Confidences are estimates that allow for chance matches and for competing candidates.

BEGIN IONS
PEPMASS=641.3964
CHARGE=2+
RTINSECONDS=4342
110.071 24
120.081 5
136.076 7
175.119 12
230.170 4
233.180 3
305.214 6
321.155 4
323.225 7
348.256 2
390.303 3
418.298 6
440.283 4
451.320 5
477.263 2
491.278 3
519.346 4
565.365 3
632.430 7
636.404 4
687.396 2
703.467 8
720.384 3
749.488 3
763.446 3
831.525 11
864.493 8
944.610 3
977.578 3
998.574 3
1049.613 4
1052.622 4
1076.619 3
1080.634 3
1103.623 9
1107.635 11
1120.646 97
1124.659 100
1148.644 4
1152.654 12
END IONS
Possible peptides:
#1 (+304.21)-LTLAQLYR | 99%
Modifications: a TMTpro tag on the N-terminus
Monoisotopic mass: 1280.7777 Da
Precursor mass error: +0.4 ppm
Measured neutral mass: 1280.778 Da
Annotated peaks: 136.076 immonium Y | 175.119 y(1) | 305.214 cleaved tag | 321.155 y(2)-NH3 | 390.303 a(1) | 418.298 b(1) | 519.346 b(2) | 632.430 b(3) | 703.467 b(4) | 763.446 y(6) | 831.525 b(5) | 864.493 y(7) | 944.610 b(6)

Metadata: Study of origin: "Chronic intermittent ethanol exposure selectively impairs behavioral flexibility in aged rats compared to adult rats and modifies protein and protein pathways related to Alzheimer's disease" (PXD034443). Biological source: Rattus norvegicus. Conditions of this sample: material: hippocampus; time: aged (70 weeks old at start); tmt mix: ethanol gavage and water gavage rats; fraction: 19. Protease for the digest: trypsin. Note that the instrument was Q Exactive HF.